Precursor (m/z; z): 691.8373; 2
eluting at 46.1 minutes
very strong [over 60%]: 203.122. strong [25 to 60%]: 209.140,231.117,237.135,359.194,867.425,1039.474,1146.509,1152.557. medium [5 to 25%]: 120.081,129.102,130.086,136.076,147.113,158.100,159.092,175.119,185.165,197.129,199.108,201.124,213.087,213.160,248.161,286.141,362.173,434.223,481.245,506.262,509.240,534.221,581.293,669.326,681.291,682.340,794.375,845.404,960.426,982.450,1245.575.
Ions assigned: [(120.081, "Imm-F"), (129.102, "y1-H2O"), (130.086, "y1-NH3"), (136.076, "Imm-Y"), (147.113, "y1"), (185.165, "int(VI-CO)"), (203.122, "a2"), (213.087, "int(DP)"), (213.160, "int(VI)"), (231.117, "b2"), (359.194, "y3"), (506.262, "y4"), (669.326, "y5"), (1039.474, "y9"), (1152.557, "y10")]
Proposed peptide: MVIADPSYFPDK [0.99]
Modifications: none; Chemical formula: C64H95N13O19S; Monoisotopic mass: 1381.6588 Da; Measured neutral mass: 1381.660 Da; Residues whose order the peaks leave open: M1-V2, A4-S7, P10-D11
Apparently also in the isolation window: HVWDYTFGETK (2+), giving b2 237.135, y2 248.161, y4 434.223, y5 581.293, y6 682.340, y7 845.404, y9 1146.509, y10 1245.575

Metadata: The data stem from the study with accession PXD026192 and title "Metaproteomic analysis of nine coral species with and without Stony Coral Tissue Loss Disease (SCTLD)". Coral skeleton with tissue was lysed in 5% SDS by brushing and tip sonication, then reduced (DTT), alkylated (CAA) and trypsin-digested on micro S-traps; label-free bottom-up LC-MS/MS on an Orbitrap Fusion Lumos. Experimental condition: organism: Pseudodiploria strigosa; material: coral nubbin (tissue with skeleton). Peptides were generated by digestion with trypsin. The instrument used was Orbitrap Fusion Lumos.